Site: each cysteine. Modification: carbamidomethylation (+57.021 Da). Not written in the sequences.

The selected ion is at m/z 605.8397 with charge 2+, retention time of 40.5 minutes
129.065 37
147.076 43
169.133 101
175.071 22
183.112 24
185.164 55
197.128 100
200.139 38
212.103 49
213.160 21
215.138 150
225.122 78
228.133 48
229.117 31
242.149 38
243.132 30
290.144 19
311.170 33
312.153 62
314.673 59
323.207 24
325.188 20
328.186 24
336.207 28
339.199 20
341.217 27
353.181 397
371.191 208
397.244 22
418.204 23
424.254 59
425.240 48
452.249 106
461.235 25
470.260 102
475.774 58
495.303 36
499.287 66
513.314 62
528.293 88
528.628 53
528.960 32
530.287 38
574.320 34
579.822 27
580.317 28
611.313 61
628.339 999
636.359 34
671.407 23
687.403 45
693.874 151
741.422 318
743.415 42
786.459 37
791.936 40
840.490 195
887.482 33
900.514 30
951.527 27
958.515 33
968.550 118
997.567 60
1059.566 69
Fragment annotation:
- y2, 290.144
- y3, 418.204
- y5, 628.339
- y5^2+, 314.673
- y6, 741.422
- y7, 840.490
- y8, 968.550
- b2, 243.132
- b3, 371.191
- b4, 470.260
- y5-NH3, 611.313
- y8-NH3, 951.527
- y8-H2O^2+, 475.774
- b2-H2O, 225.122
- b3-H2O, 353.181
- b4-H2O, 452.249
- a2, 215.138
- internal VI-CO, 185.164
- internal QV-CO, 200.139
- internal VI, 213.160
- internal QV, 228.133
- internal IQ, 242.149
- internal PLQ, 339.199
- internal IQV, 341.217
- internal PLQR, 495.303
Interpretation: EIQVIPLQRD
ID confidence: firm, 99%
Alternative assignments: -
Elemental formula: C53H91N15O17
Monoisotopic mass: 1209.6717 Da
Mass error: -5.7 ppm
Cleavages seen: 6 of 9
Protein: Inositol monophosphatase 1 (IMPA1, P29218)
Organism: Homo sapiens
Measured neutral mass: 1209.665 Da

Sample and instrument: Sample origin: Homo sapiens. Fragmented by HCD.